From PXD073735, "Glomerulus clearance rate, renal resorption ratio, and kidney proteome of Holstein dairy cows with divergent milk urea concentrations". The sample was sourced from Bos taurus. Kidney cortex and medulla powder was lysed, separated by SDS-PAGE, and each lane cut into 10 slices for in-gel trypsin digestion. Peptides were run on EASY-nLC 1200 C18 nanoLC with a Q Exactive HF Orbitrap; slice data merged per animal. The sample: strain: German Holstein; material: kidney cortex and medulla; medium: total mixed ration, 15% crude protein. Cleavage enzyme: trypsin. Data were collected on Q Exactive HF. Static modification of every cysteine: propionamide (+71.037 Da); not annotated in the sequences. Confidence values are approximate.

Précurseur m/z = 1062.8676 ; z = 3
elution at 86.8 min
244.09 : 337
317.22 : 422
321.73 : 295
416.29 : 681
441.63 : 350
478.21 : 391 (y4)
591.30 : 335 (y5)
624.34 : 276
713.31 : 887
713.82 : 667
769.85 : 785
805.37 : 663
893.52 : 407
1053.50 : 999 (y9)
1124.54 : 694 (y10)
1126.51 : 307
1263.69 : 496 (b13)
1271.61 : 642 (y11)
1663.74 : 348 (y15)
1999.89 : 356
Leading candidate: LVGVGPEALGLQEFLDGGYFAGELYLDESK
Conf.: strong, 90%
Mods: none | Molecular formula: C147H220N32O47 | Theoretical neutral mass: 3185.5809 Da | Mass error: +0.0 ppm | From protein: Prostamide/prostaglandin F synthase (PRXL2B, Q58CY6)